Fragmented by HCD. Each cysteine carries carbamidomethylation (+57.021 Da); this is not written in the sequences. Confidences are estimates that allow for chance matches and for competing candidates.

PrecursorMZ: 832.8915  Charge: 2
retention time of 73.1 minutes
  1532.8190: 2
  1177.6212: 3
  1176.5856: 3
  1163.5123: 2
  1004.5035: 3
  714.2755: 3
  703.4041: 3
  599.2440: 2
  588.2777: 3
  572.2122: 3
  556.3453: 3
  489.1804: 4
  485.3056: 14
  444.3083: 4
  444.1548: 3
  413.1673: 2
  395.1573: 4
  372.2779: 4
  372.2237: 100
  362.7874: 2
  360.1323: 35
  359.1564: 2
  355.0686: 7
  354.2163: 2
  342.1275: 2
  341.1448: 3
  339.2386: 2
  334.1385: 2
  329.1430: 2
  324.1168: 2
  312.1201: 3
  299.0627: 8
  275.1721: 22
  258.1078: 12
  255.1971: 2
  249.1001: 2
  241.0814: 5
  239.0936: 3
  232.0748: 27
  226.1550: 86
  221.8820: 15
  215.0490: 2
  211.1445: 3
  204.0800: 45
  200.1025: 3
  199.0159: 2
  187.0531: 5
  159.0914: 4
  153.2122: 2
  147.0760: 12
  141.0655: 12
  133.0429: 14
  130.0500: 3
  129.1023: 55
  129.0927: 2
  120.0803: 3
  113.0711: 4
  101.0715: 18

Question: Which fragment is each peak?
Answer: 147.08 is y1 +Q, 275.17 is y2 +K, 372.22 is y3 +P, 485.31 is y4 +L, 556.35 is y5 +A, 703.40 is y6 +F, 1004.50 is y8 +WD, 1176.59 is y10 +TA, 232.07 is b2 +CA, 360.13 is b3 +Q, 489.18 is b4 +E, 130.05 is y1-NH3, 342.13 is b3-H2O, 572.21 is b5-H2O, 133.04 is a1, 204.08 is a2, 200.10 is internal AQ, 211.14 is internal LP, 226.16 is internal PK, 258.11 is internal QE, 329.14 is internal AQE, 334.14 is internal DFA, 339.24 is internal LPK, 341.14 is internal QET-H2O, 359.16 is internal QET, 101.07 is imm Q, 120.08 is imm F, 159.09 is imm W

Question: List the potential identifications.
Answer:
  CAQETAWDFALPKQ [secure, 99%]

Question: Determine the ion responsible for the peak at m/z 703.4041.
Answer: m/z 703.4041 represents y6, namely the last 6 residues (FALPKQ), charge 1+.

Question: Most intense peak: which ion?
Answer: Ion y3 is the peak at m/z 372.2237: the last 3 residues (PKQ), charge 1+.

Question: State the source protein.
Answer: Calcium uptake protein 1, mitochondrial (MICU1, Q9BPX6), residues 463 to 476.